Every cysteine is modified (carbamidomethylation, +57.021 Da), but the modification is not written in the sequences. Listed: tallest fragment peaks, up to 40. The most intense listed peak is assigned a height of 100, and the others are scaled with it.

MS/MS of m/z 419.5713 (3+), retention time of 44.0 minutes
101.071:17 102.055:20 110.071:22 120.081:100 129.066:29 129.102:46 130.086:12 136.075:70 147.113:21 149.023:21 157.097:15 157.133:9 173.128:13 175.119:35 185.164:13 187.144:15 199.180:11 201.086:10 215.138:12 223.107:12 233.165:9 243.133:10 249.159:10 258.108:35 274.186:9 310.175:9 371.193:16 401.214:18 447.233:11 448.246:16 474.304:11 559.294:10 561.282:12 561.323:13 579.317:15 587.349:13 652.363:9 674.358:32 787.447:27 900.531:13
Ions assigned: 147.11 = y1, 310.18 = y2, 447.23 = y3, 561.28 = y4, 674.36 = y5, 787.45 = y6, 900.53 = y7, 579.32 = y10^2, 157.10 = b2, 130.09 = y1-17, 129.10 = a2, 258.11 = internal GAE, 371.19 = internal GAEL, 102.06 = immonium E, 110.07 = immonium H, 136.08 = immonium Y
Match: VGAELIINHYK (confidence 99%)
Molecular formula: C58H93N15O16 | Error: -0.3 ppm | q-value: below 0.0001 | Source protein: Uncharacterized protein (100113625, A0A7M7GDS5) | Protein's organism: Nasonia vitripennis

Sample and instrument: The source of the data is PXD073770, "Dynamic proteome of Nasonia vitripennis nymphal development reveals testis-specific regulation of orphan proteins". The analysed material came from Nasonia vitripennis. Proteolysis was carried out with trypsin. Instrument | Q Exactive HF.